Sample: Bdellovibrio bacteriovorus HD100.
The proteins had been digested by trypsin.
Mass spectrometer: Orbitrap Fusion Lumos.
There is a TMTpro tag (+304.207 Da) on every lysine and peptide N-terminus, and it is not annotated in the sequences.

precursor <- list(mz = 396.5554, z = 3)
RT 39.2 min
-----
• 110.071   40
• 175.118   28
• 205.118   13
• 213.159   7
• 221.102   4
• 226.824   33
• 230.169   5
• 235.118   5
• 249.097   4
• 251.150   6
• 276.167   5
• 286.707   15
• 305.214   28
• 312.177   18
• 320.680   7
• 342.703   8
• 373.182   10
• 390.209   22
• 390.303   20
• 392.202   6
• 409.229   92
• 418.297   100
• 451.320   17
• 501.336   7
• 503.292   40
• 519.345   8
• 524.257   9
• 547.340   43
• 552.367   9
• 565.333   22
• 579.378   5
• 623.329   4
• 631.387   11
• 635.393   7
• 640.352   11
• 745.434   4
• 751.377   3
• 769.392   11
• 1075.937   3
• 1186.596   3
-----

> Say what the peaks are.
418.297 is b1, 409.229 is y3, 110.071 is imm. H, 305.214 is whole tag, 175.118 is y1, 565.333 is b2, 390.303 is a1, 312.177 is y2, 205.118 is y3(2+), 524.257 is y4, 501.336 is b2-64, 392.202 is y3-17, 235.118 is int. PH, 623.329 is y5

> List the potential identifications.
LM[Oxidation]VDPHR - 99%
Apparently also in the isolation window: LEHLNTR, charge 3, m/z 396.23; its peaks: 276.167 is y2, 390.209 is y3, 503.292 is y4, 547.340 is b2, 640.352 is y5, 769.392 is y6